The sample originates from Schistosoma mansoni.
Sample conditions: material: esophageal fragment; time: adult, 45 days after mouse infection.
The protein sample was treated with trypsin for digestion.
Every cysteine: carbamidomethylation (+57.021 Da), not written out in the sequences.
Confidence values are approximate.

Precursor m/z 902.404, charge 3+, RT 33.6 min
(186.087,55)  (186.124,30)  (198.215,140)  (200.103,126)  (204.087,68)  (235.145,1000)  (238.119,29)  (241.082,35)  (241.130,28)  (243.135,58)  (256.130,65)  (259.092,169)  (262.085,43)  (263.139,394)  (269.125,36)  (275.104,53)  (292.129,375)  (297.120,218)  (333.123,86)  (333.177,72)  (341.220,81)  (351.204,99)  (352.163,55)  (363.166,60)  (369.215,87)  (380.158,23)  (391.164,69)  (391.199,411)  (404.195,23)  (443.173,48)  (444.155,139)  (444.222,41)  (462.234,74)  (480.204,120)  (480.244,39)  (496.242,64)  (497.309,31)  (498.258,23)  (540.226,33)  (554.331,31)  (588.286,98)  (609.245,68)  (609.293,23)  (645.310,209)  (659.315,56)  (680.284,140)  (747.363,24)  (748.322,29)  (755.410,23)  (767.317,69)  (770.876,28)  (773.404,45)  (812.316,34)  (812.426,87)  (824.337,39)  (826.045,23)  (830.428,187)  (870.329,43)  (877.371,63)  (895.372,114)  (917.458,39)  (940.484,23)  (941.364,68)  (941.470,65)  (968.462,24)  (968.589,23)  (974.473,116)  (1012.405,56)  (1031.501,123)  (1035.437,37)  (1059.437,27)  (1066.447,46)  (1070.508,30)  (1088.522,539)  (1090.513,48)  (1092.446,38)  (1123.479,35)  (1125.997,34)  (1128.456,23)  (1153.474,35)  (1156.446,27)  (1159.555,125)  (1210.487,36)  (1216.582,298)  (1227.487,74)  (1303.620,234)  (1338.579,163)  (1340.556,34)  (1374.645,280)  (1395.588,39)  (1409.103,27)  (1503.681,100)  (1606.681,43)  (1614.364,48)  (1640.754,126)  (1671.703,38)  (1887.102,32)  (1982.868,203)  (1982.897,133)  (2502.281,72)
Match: VYQAGGM[Oxidation]PGGMHEASGAGGGSGKGPTIEE - likely, 65% or VYQAGGMP[Oxidation]GGMHEASGAGGGSGKGPTIEE - long shot, 25%
Localization is not certain.
Precursor neutral mass: 2704.190 Da
Annotated peaks for the first candidate: {"a2": 235.145, "y12": 1088.522, "b3": 391.199, "b2": 263.139, "YQ internal": 292.129, "y14": 1216.582, "y16": 1374.645, "y15": 1303.620, "y6": 645.310, "y8": 830.428, "y2-H2O": 259.092, "y22": 1982.897, "y18": 1640.754, "QA internal": 200.103, "y13": 1159.555, "y11": 1031.501, "PGGMH internal": 480.204, "y10": 974.473, "y17": 1503.681, "y5": 588.286, "GPTI internal": 369.215, "y8-H2O": 812.426, "AGGM[Oxidation] internal": 333.123, "b4": 462.234, "PGGMHE internal": 609.245, "GPT internal": 256.130, "YQA internal": 363.166, "IE internal": 243.135, "b7-CH4SO": 659.315, "AGG internal": 186.087, "y7": 773.404, "GGM[Oxidation] internal": 262.085, "b4-H2O": 444.222, "y9": 917.458, "y12-H2O": 1070.508, "GK internal": 186.124, "GPT-H2O internal": 238.119}